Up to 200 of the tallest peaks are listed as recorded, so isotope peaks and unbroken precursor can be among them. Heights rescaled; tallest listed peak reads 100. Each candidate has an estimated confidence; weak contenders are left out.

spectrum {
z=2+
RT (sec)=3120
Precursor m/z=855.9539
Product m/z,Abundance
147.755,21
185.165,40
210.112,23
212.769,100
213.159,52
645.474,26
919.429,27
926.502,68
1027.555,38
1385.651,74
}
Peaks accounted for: 185.165 -> a2 | 213.159 -> b2 | 926.502 -> y8 | 1027.555 -> y9 | 1385.651 -> y13
Candidate: VLIGGDETPEGQK(ac)AVR
How sure: 90%
Mods: acetylation on K13
Elemental formula: C73H123N21O26
Explained intensity: 58%
Bond coverage: 4 of 15
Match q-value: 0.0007
Protein: UDP-glucose 6-dehydrogenase (Ugdh, O70475)
Location: 178-193
Neutral mass: 1709.893 Da
Residues whose order the peaks leave open: V1-L2, G4-E7, P9-R16

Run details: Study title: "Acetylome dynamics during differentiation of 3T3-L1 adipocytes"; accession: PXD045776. This sample is of Mus musculus origin. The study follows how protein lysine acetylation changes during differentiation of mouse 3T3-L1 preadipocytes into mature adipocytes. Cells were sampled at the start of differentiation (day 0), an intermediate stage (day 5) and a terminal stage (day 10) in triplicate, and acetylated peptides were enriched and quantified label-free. The proteins were cleaved with trypsin. What were the spectra measured on? Q Exactive HF.